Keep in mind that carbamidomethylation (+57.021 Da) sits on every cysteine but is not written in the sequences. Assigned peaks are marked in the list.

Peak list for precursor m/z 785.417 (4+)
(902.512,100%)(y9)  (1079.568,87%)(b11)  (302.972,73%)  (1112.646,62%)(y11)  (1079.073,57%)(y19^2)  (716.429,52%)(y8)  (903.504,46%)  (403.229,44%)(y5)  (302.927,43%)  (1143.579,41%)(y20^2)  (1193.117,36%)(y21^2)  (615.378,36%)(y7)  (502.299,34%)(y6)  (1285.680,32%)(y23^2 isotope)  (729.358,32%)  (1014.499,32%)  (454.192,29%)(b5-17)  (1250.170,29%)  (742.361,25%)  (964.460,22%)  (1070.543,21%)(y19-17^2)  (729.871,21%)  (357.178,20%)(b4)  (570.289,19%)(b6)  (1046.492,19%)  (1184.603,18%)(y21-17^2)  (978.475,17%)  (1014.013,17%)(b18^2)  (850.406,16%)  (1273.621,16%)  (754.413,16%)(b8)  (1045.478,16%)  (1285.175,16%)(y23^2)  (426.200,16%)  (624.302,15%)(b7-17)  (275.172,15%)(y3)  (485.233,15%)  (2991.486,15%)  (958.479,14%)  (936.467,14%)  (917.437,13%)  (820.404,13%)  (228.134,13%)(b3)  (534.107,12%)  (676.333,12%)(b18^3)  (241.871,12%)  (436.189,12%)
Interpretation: VGAENVAIVEPSERHFYQPIWTLVGAGAK (confident)
Mods: none | Chemical formula: C144H220N38O41 | Monoisotopic mass: 3137.6298 Da | Share of listed intensity explained: 59% | Bond coverage: 14 of 28 | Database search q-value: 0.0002 | Precursor neutral mass: 3137.639 Da

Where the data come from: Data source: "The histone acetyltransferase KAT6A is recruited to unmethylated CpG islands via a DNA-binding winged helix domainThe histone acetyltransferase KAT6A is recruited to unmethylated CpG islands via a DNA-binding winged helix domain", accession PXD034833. Material from Homo sapiens was analysed. Sample conditions: strain: HEK293; material: cells; extract: FLAG immunoprecipitation. Protein digestion was performed with trypsin. Which instrument and fragmentation? Q Exactive HF and HCD.